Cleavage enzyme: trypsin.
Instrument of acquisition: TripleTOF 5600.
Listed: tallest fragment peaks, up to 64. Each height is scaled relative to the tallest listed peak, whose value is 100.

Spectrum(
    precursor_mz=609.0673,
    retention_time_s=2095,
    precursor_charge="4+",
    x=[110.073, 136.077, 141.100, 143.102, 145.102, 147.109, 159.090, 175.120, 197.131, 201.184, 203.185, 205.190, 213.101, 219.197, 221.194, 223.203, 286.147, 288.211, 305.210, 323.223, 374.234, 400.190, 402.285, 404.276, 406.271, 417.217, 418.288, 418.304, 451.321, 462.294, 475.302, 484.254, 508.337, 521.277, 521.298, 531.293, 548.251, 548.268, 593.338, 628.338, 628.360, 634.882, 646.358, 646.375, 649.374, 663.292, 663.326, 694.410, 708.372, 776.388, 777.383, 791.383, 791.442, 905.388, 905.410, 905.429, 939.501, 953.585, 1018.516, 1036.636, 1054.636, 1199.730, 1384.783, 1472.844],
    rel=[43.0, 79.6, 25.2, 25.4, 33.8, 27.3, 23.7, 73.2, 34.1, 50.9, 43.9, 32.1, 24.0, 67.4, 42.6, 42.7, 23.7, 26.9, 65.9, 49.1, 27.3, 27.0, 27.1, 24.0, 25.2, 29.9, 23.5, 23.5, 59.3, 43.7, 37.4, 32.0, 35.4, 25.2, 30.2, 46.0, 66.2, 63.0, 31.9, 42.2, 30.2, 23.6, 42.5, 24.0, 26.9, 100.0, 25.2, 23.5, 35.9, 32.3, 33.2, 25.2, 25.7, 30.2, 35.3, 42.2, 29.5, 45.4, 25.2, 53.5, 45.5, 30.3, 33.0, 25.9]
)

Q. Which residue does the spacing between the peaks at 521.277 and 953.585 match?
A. Subtraction gives 432.308, which matches the residue mass of lysine (K) with an iTRAQ 8-plex tag (432.300).

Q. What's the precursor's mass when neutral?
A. Subtract 1.00728 from the m/z and multiply the result by 4: 2432.240 Da.

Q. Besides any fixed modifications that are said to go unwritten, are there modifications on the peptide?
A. Yes, modified as follows: an iTRAQ 8-plex tag on the N-terminus and an iTRAQ 8-plex tag on K3.

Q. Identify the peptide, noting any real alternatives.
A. [iTRAQ8plex]-TDK[iTRAQ8plex]TMTELEIDMNQR (very strong)

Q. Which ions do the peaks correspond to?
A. 175.120 -> y1; 417.217 -> y3; 548.268 -> y4; 663.292 -> y5; 905.410 -> y7; 1018.516 -> y8; 521.277 -> b2; 953.585 -> b3; 1054.636 -> b4; 593.338 -> b5(2+); 286.147 -> y2-NH3; 400.190 -> y3-NH3; 1036.636 -> b4-H2O; 305.210 -> tag ion

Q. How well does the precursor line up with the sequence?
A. The theoretical m/z is 609.0698, which gives an error of -4.1 ppm.

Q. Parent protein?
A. Triosephosphate isomerase (USP5, A0ABI7XRR2), residues 322 to 336.

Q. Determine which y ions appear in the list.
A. y1, y3, y4, y5, y7 and y8.

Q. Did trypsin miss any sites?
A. 1, namely after K3.